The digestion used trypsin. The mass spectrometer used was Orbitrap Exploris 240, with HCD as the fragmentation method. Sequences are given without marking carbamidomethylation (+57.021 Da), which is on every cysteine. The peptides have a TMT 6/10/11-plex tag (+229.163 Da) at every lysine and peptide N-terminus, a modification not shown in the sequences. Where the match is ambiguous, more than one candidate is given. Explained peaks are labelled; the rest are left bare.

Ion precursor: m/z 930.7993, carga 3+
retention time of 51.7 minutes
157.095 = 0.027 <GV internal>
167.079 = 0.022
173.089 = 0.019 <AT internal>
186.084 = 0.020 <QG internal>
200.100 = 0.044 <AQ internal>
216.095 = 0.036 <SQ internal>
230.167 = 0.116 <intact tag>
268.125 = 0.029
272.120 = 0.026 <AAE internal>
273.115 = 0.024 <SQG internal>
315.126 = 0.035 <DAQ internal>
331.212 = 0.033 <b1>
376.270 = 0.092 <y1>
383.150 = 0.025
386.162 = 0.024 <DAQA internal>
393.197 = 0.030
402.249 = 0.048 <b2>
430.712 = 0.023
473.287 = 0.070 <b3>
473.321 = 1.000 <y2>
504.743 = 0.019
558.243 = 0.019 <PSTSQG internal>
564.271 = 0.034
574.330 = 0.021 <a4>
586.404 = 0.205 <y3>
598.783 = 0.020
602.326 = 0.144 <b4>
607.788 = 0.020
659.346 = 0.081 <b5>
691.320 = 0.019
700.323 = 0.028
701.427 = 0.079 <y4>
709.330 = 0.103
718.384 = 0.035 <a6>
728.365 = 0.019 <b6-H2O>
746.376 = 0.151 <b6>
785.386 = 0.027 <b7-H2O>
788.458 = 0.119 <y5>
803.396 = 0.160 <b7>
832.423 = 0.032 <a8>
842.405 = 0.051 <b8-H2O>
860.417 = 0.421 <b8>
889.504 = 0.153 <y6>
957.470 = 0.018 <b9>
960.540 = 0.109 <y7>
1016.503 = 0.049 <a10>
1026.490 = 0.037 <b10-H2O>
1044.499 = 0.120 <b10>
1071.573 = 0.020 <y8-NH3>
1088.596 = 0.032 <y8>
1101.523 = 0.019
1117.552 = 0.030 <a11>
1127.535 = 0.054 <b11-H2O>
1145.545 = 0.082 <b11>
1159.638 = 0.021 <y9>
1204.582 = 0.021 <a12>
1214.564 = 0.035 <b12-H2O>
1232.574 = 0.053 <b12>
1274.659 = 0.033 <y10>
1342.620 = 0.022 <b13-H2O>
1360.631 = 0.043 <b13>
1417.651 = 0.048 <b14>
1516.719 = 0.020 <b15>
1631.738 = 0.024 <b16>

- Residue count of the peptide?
  It has 25 residues.

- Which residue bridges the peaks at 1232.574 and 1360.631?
  Between the peaks lies a gap of 128.057, matching glutamine (Q), for which the residue mass is 128.059.

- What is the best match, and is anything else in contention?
  TAAEGSGGPSTSQGVDAQATSDIPK, 99%

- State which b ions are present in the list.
  b1, b2, b3, b4, b5, b6, b7, b8, b9, b10, b11, b12, b13, b14, b15 and b16.

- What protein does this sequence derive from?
  General transcription and DNA repair factor IIH helicase/translocase subunit XPB (Ercc3, P49135), residues 223 to 247.

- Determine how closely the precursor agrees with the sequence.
  -11.6 ppm, based on a calculated m/z of 930.8101.

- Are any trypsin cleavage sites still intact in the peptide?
  No, none.